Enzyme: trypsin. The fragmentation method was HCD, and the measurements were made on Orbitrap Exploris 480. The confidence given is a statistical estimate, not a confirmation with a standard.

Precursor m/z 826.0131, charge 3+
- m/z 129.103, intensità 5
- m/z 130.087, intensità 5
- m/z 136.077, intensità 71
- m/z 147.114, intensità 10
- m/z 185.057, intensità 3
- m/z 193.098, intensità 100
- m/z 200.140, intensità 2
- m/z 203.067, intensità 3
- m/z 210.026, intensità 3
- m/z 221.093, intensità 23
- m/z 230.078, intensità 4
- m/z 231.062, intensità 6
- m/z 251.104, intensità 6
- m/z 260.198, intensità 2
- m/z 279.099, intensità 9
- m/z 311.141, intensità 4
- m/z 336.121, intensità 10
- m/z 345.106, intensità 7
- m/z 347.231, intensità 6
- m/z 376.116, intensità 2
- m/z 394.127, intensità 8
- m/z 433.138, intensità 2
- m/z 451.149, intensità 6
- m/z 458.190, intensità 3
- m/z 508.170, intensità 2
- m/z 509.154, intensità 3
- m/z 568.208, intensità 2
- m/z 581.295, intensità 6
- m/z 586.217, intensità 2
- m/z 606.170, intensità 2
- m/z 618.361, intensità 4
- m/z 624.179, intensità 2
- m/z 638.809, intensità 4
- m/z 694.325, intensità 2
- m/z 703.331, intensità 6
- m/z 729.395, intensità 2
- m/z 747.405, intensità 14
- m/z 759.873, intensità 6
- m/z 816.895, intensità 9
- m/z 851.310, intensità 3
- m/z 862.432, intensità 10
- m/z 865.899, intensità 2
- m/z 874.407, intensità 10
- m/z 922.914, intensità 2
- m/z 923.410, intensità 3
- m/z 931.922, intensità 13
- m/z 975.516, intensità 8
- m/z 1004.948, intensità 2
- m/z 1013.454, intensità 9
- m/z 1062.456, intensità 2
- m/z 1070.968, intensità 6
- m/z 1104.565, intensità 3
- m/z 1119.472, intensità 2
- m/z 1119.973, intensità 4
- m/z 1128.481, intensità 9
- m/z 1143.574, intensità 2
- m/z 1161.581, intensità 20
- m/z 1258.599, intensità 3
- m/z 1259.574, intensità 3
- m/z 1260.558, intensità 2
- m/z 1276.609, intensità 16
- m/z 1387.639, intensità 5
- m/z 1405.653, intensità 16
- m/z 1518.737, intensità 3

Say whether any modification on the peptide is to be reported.
No, none to report.

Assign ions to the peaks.
147.11 = y1 +K, 260.20 = y2 +L, 347.23 = y3 +S, 618.36 = y5 +RD, 747.41 = y6 +E, 862.43 = y7 +D, 975.52 = y8 +I, 1104.57 = y9 +E, 1161.58 = y10 +G, 581.30 = y10²⁺, 1276.61 = y11 +D, 638.81 = y11²⁺, 1405.65 = y12 +E, 703.33 = y12²⁺, 1518.74 = y13 +L, 759.87 = y13²⁺, 816.90 = y14²⁺ +N, 874.41 = y15²⁺ +D, 931.92 = y16²⁺ +D, 1013.45 = y17²⁺ +Y, 1070.97 = y18²⁺ +D, 1128.48 = y19²⁺ +D, 221.09 = b2 +GY, 336.12 = b3 +D, 451.15 = b4 +D, 129.10 = y1-H2O, 130.09 = y1-NH3, 729.40 = y6-H2O, 1143.57 = y10-H2O, 1258.60 = y11-H2O, 1259.57 = y11-NH3, 1387.64 = y12-H2O, 694.33 = y12-H2O²⁺, 865.90 = y15-NH3²⁺, 922.91 = y16-H2O²⁺, 923.41 = y16-NH3²⁺, 1004.95 = y17-NH3²⁺, 1062.46 = y18-NH3²⁺, 1119.47 = y19-H2O²⁺, 1119.97 = y19-NH3²⁺, 433.14 = b4-H2O, 193.10 = a2, 185.06 = internal-DS-H2O, 203.07 = internal-DS, 230.08 = internal-DN, 231.06 = internal-DD, 251.10 = internal-YD-CO, 279.10 = internal-YD, 345.11 = internal-DDN, 394.13 = internal-YDD, 458.19 = internal-DDNL, 508.17 = internal-YDDN, 509.15 = internal-DDYD, 136.08 = immonium Y

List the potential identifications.
GYDDYDDNLEDGEIDERDSLK (confidence 0.99)

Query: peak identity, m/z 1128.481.
At m/z 1128.481 the ion is y19²⁺, which denotes the last 19 residues (DDYDDNLEDGEIDERDSLK), charge 2+.

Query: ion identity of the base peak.
The signal at m/z 193.098 is annotated a2: the first 2 residues (GY), charge 1+, minus CO.